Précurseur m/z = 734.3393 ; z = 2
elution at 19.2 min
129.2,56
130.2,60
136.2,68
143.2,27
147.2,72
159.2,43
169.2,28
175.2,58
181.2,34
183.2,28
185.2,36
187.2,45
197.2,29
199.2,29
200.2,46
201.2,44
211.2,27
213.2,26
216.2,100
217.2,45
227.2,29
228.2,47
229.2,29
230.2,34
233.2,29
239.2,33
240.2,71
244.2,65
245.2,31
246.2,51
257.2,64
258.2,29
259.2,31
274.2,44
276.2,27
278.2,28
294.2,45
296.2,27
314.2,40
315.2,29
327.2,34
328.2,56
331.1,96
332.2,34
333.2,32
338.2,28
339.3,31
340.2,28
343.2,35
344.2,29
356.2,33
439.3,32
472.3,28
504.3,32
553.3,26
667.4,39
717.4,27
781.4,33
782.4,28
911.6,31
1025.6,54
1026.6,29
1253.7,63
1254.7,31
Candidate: SQDLNEDLNTYR, probability 0.99
Theoretical neutral mass: 1466.6638 Da
From protein: Ribosome biogenesis protein BMS1 homolog (LOC414048, A0A7M7H0V1)
Position in protein: 384-395
Protein's organism: Apis mellifera
Order taken from the database: S1-Q2, L4-E6, D7-L8
Peak identities: 136.2 = imm Y, 175.2 = y1+, 199.2 = b2-NH3+, 216.2 = b2+, 314.2 = b3-NH3+, 331.1 = b3+, 338.2 = y2+, 439.3 = y3+, 553.3 = y4+, 781.4 = y6+

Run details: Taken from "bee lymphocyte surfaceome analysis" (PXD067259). Organism: Apis mellifera. Sample conditions: material: hemocytes; extract: cell-surface tryptic shaving peptides. Digestion was done with trypsin. Fragmentation was carried out by HCD, with Orbitrap Exploris 240 as the instrument. Fragment tolerance: 0.5 m/z.